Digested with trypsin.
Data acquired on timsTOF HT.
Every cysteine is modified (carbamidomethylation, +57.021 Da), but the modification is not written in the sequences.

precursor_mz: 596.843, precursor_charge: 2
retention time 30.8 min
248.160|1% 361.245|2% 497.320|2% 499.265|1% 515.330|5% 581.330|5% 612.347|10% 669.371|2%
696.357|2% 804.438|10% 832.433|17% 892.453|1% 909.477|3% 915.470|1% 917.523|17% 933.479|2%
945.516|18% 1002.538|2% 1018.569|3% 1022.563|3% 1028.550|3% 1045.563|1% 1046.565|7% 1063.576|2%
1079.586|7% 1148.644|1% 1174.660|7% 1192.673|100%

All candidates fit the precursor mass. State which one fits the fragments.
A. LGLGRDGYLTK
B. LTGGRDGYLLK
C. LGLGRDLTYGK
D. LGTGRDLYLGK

It is A, LGLGRDGYLTK. A count of matched b and y ions gives 13 for A, 3 for B, 8 for C and 3 for D.

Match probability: 0.99
Annotated peaks:
y2	248.160
y3	361.245
y5	581.330
y6	696.357
y8	909.477
y9	1022.563
y10	1079.586
b5	497.320
b6	612.347
b7	669.371
b8	832.433
b9	945.516
b10	1046.565
y8-NH3	892.453
b10-H2O	1028.550
a8	804.438
a9	917.523
a10	1018.569
prec	1192.673